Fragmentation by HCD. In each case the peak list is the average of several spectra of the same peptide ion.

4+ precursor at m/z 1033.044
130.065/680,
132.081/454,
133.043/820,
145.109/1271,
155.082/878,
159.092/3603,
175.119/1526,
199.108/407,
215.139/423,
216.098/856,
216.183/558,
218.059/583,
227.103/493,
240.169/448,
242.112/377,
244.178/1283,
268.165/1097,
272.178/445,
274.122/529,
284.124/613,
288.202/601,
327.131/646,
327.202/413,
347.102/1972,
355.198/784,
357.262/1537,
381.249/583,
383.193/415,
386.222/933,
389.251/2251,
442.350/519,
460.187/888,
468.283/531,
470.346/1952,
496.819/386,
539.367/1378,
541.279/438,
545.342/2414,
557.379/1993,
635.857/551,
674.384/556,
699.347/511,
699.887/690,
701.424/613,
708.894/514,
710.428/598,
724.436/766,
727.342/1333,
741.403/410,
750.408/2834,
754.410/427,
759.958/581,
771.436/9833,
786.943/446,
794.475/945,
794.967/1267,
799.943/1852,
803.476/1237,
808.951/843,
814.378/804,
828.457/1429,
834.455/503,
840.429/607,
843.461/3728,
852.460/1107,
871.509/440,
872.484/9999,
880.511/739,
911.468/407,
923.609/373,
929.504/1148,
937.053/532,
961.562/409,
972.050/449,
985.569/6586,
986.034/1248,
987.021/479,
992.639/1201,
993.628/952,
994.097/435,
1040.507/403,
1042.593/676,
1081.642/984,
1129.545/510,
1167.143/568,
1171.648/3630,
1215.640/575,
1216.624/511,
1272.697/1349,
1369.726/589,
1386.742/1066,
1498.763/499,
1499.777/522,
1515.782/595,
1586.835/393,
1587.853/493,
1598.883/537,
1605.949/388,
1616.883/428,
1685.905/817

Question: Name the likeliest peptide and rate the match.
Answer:
* (itraq4)-VLLSPIRS(ph)PTQTVSPGLLC(cam)GELAENTWITPEGVTLR (95%)

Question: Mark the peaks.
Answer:
175.119	y1
288.202	y2
389.251	y3
545.342	y5
674.384	y6
771.436	y7
386.222	y7^2+
872.484	y8
985.569	y9
1171.648	y10
1272.697	y11
1386.742	y12
1515.782	y13
244.178	b1
357.262	b2
470.346	b3
557.379	b4
923.609	b7
708.894	b11^2+
1616.883	b13
808.951	b13^2+
852.460	b14^2+
929.504	b16^2+
1042.593	b18^2+
1215.640	b21^2+
754.410	y7-17
1498.763	y13-17
539.367	b4-18
992.639	b8-98
496.819	b8-98^2+
635.857	b10-18^2+
699.887	b11-18^2+
710.428	b12-98^2+
750.408	b12-18^2+
1598.883	b13-18
759.958	b13-98^2+
799.943	b13-18^2+
1605.949	b14-98
1685.905	b14-18
803.476	b14-98^2+
843.461	b14-18^2+
880.511	b16-98^2+
937.053	b17-98^2+
216.183	a1
442.350	a3
155.082	PG internal
199.108	PT internal
215.139	IT internal
216.098	NT internal
218.059	C(cam)G internal
227.103	PE internal
242.112	SPG internal
268.165	PGL internal
274.122	LC(cam) internal
284.124	PEG internal
347.102	C(cam)GE internal
355.198	SPGL internal
381.249	PGLL internal
383.193	PEGV internal
460.187	LC(cam)GE internal
541.279	PGLLC(cam) internal
133.043	Imm-C(cam)
159.092	Imm-W
145.109	tag ion
993.628	b8-98 isotope
1499.777	y13-17 isotope

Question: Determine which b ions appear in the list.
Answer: b1, b2, b3, b4, b7, b11, b13, b14, b16, b18 and b21.

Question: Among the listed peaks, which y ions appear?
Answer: y1, y2, y3, y5, y6, y7, y8, y9, y10, y11, y12 and y13.